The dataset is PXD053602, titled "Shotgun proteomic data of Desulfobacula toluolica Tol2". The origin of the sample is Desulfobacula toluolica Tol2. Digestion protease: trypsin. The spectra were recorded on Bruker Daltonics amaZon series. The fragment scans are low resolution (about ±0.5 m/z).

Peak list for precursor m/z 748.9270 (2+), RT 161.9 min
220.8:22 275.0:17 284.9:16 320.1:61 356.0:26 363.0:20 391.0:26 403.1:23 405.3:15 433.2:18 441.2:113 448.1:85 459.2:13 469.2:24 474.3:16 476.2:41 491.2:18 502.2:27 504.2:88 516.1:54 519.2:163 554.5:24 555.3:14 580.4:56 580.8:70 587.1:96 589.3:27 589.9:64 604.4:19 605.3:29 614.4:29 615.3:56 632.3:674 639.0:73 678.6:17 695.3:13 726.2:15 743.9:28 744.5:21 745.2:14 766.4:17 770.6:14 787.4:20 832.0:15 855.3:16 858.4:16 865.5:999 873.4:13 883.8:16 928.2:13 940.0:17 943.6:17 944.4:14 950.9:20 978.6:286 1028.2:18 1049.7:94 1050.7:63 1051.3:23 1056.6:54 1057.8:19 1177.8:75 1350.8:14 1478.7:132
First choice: YGVQAIPTLIFFK
Confidence: confident
Alternative assignments: n/a
Modified residues: none | Theoretical neutral mass: 1495.8439 Da | Intensity explained: 71% | Backbone bonds with an ion: 7 of 12 | Source protein: Thioredoxin (trxA, K0NC79) | Residues: 71-83 | Taxon: Desulfobacula toluolica | Precursor neutral mass: 1495.839 Da | Order taken from the database: Y1-G2, P7-L9, F11-K13
Ion assignments: 865.5: y7, 632.3: b6, 978.6: y8, 519.2: b5, 441.2: y3, 1049.7: y9, 448.1: b4, 1177.8: y10, 639.0: y11++, 1050.7: y9 iso1, 320.1: b3, 615.3: b6-NH3, 580.4: y10-H2O++, 1056.6: b10, 614.4: b6-H2O, 589.3: y10++, 502.2: b5-NH3, 554.5: y4, 1057.8: b10 iso1